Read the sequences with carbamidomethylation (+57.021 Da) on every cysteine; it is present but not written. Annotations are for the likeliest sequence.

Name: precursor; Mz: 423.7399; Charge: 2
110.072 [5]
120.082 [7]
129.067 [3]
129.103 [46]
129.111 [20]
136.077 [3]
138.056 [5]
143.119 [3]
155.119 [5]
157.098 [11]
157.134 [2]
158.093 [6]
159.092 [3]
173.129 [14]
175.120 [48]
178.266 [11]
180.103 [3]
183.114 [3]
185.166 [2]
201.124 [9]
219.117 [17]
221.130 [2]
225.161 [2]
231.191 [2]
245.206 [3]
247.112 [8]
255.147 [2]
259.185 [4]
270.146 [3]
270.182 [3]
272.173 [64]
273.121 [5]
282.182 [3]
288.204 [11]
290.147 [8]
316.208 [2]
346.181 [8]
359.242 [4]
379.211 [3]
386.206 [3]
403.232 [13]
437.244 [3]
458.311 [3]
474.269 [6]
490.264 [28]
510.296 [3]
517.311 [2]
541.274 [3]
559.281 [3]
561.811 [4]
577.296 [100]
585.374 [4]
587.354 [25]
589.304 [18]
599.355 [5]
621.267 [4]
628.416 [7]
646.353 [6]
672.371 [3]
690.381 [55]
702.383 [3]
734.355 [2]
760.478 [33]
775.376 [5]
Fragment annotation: [(175.12, "y1 +R"), (290.15, "y2 +D"), (403.23, "y3 +L"), (490.26, "y4 +S"), (577.30, "y5 +S"), (690.38, "y6 +I"), (157.10, "b2 +GV"), (270.18, "b3 +I"), (158.09, "y1-17"), (273.12, "y2-17"), (386.21, "y3-17"), (559.28, "y5-18"), (672.37, "y6-18"), (129.10, "a2"), (173.13, "IS-28 internal"), (183.11, "IS-18 internal"), (201.12, "IS internal")]
Candidate: GVISSLDR
Assignment confidence: very high, 99%
Elemental formula: C35H63N11O13
Share of listed intensity explained: 51%
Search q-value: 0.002
Protein match: tRNA (cytidine/uridine-2'-O-)-methyltransferase TrmJ (trmJ, Q2K7U1)
Residues: 243-250
Organism: Rhizobium etli
Residues the ladder does not order: G1-V2

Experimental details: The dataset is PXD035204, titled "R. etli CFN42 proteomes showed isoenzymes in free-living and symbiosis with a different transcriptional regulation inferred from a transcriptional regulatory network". Sample organism: Rhizobium etli CFN 42. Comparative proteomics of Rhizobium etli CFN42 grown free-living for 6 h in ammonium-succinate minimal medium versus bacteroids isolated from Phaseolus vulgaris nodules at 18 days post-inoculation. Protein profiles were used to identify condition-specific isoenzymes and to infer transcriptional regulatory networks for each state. For digestion, trypsin was used. How were the spectra acquired? On LTQ, using HCD.